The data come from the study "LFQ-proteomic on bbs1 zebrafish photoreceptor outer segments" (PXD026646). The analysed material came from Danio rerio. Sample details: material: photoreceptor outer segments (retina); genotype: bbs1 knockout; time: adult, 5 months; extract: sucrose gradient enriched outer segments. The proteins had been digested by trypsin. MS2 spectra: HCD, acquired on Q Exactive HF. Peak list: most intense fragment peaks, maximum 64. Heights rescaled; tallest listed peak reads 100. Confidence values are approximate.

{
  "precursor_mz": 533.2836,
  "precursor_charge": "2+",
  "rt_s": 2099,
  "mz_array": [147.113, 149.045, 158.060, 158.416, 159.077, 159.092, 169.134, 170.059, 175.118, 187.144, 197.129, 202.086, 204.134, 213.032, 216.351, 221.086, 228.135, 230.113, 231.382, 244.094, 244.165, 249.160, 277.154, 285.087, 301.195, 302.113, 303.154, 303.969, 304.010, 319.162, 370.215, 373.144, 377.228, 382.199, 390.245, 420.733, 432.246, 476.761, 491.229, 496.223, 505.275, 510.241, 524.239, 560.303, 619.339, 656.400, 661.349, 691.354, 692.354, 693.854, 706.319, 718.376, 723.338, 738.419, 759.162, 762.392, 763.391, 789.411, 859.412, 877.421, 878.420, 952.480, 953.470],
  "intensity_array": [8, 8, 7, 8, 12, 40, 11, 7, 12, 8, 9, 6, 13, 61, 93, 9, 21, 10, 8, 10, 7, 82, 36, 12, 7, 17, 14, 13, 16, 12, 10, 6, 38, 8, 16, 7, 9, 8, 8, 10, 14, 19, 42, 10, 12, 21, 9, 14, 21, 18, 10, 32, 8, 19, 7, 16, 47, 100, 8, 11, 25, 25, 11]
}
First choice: IYAGTGALDGK
Confidence: near certain, 99%
Mods: none; Molecular formula: C47H76N12O16; Monoisotopic mass: 1064.5502 Da; Precursor error: +2.3 ppm; Bonds covered: 9 of 10; From protein: Synaptojanin-1 (synj1, A0A8M2B1N6); Organism: Danio rerio; Residues the ladder does not order: G6-A7
Peak assignments: 147.113 is y1 | 204.134 is y2 | 319.162 is y3 | 432.246 is y4 | 560.303 is y6 | 661.349 is y7 | 718.376 is y8 | 789.411 is y9 | 952.480 is y10 | 277.154 is b2 | 249.160 is a2 | 230.113 is AGT internal